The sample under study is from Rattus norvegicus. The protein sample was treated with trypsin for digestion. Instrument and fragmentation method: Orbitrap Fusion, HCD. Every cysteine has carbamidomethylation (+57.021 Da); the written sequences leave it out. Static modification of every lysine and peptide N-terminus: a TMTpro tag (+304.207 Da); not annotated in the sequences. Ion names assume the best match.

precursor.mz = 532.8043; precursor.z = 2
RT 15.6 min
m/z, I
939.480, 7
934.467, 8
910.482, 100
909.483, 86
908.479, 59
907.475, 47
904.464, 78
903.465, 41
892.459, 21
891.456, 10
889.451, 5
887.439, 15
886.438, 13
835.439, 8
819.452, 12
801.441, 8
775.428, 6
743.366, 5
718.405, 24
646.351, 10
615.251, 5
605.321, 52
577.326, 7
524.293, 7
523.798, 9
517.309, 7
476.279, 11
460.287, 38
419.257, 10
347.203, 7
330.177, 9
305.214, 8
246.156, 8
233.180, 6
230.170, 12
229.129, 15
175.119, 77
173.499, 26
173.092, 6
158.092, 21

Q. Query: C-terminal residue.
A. R, that is, arginine.

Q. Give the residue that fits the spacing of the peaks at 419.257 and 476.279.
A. Here the gap is 57.022, a match for glycine (G) with its residue mass of 57.021.

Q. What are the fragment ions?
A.
ion	m/z
y1-17	158.092
y1	175.119
y2-17	229.129
y2	246.156
cleaved tag	305.214
y3-17	330.177
y3	347.203
b1	419.257
y4	460.287
b2	476.279
parent-18^2+	523.798
parent-17^2+	524.293
a3	577.326
b3	605.321
y6	646.351
b4	718.405
b5-18	801.441
b5	819.452

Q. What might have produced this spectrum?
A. NGELTAR (almost certain)

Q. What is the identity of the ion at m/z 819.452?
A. The peak at m/z 819.452 comes from b5, that is, the first 5 residues (NGELT), charge 1+.